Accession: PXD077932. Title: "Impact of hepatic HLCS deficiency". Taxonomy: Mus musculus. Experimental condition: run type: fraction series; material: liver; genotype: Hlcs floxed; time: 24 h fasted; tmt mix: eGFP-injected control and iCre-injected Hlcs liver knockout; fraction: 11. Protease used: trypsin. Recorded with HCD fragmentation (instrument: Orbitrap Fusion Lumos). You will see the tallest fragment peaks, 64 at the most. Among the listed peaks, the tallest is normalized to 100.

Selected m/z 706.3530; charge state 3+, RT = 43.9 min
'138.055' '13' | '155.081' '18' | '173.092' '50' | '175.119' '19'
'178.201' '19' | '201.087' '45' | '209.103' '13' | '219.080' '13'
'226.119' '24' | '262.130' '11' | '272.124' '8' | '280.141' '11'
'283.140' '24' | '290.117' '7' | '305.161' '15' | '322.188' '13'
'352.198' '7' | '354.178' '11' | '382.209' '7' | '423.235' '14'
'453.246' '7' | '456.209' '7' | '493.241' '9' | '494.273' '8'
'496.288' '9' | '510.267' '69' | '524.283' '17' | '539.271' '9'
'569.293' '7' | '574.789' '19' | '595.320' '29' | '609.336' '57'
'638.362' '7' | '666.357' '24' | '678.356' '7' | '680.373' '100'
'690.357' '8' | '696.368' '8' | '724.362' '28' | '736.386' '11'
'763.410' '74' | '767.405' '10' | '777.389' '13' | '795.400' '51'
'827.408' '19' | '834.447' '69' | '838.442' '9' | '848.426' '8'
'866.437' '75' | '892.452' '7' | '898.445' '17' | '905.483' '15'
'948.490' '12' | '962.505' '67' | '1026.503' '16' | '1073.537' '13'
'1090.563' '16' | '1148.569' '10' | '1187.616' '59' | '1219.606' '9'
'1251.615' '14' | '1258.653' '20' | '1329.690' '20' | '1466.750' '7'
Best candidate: AEATTLHAAPQGAAM(ox)AVSTFR
Confidence in the match: 0.99
Other possibilities: none
Chemical formula: C90H145N27O30S
Monoisotopic mass: 2116.0371 Da
Explained intensity: 85%
Cleavages seen: 15 of 20
Protein: Complement component C8 gamma chain (C8g, Q8VCG4)
Protein positions: 70-90
Species: Mus musculus
Identified fragments: a(2) at 173.092, y(1) at 175.119, b(2) at 201.087, HA internal at 209.103, AM(ox) internal at 219.080, PQ internal at 226.119, b(3) at 272.124, HAA internal at 280.141, PQG internal at 283.140, AAM(ox) internal at 290.117, y(2)-NH3 at 305.161, y(2) at 322.188, TLH internal at 352.198, APQG internal at 354.178, y(3) at 423.235, TTLH internal at 453.246, b(5)-H2O at 456.209, y(4)-NH3 at 493.241, y(4) at 510.267, b(6)-H2O at 569.293, b(12)++ at 574.789, y(5) at 609.336, y(6) at 680.373, a(7) at 696.368, b(7) at 724.362, y(7)-CH4SO at 763.410, a(8) at 767.405, b(8)-H2O at 777.389, b(8) at 795.400, y(7) at 827.408, y(8)-CH4SO at 834.447, a(9) at 838.442, b(9)-H2O at 848.426, b(9) at 866.437, y(8) at 898.445, y(9)-CH4SO at 905.483, y(10)-CH4SO at 962.505, y(10) at 1026.503, b(11)-H2O at 1073.537, y(11)-CH4SO at 1090.563, b(12) at 1148.569, y(12)-CH4SO at 1187.616, b(13) at 1219.606, y(12) at 1251.615, y(13)-CH4SO at 1258.653, y(14)-CH4SO at 1329.690, y(15)-CH4SO at 1466.750